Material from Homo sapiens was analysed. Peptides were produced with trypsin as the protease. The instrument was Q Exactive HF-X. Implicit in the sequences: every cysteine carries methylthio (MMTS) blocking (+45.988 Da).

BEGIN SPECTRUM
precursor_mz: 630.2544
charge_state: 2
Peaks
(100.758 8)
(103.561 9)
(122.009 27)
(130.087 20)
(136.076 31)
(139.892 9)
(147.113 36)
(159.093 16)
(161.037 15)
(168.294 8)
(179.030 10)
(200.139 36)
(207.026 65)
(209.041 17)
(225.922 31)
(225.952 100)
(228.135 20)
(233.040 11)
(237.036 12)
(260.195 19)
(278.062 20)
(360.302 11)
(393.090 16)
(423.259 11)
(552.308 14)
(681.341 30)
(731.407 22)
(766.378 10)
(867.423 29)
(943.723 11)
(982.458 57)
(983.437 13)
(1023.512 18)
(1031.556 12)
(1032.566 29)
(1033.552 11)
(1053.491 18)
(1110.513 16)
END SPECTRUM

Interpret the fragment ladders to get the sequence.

For the precursor at m/z 630.2544 in charge state 2+, the neutral mass is 1258.494 Da.

Reading from the C-terminal end, the y series starts at water plus a proton (19.018):
y1 147.113: +128.095 = K
y2 260.195: +113.082 = L/I
y3 423.259: +163.064 = Y
y4 552.308: +129.049 = E
y5 681.341: +129.033 = E
y6 867.423: +186.082 = W
y7 982.458: +115.035 = D
y8 1053.491: +71.033 = A
y9 1110.513: +57.022 = G
Delta mass, final y ion to intact peptide (MH+): 148.99 = C(+45.99)

For the b series, read from the N-terminus and start from a proton (1.007):
b2 207.026: +206.019 = a gap consistent with C(+45.99) + G
b3 278.062: +71.036 = A
b4 393.090: +115.028 = D

Result: CGADWEEYIK, 1258.500 Da (calculated). Caveat: nothing in these steps tells L from I.

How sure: 0.99
Peak assignments:
207.026  b2
982.458  y7
147.113  y1
136.076  imm Y
681.341  y5
867.423  y6
122.009  a1
130.087  y1-NH3
278.062  b3
260.195  y2
1053.491  y8
393.090  b4
159.093  imm W
1110.513  y9
552.308  y4
423.259  y3
179.030  a2